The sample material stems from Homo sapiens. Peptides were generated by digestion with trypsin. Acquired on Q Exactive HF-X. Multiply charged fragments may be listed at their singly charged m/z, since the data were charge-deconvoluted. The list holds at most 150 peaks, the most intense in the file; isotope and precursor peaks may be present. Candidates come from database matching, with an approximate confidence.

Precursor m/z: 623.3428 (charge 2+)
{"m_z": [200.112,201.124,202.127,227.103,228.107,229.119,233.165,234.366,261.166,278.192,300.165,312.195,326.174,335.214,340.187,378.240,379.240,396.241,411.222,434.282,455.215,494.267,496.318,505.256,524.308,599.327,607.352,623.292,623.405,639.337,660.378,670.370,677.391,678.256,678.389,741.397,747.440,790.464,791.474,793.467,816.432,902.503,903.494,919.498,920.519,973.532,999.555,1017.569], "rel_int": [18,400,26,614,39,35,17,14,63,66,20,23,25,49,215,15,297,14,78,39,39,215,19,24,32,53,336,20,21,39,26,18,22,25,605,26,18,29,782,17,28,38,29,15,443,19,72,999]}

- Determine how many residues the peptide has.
  Residues: 11.

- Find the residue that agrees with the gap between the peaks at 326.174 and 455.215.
  Between the peaks lies a gap of 129.041, matching glutamate (E), for which the residue mass is 129.043.

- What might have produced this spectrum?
  DLPELALDTPR(+6)
Posterior probability: 99%

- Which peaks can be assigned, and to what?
  278.19 -> y2; 379.24 -> y3; 494.27 -> y4; 607.35 -> y5; 678.39 -> y6; 791.47 -> y7; 396.24 -> y7^2; 920.52 -> y8; 1017.57 -> y9; 229.12 -> b2; 326.17 -> b3; 455.22 -> b4; 639.34 -> b6; 261.17 -> y2-NH3; 660.38 -> y6-H2O; 902.50 -> y8-H2O; 903.49 -> y8-NH3; 999.56 -> y9-H2O; 201.12 -> a2; 227.10 -> int. PE; 340.19 -> int. LPE; 411.22 -> int. PELA; 524.31 -> int. PELAL; 202.13 -> a2 M+1; 228.11 -> int. PE M+1

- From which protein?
  Programmed cell death protein 4 (PDCD4, Q53EL6), residues 246 to 256.

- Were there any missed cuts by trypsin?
  None were missed.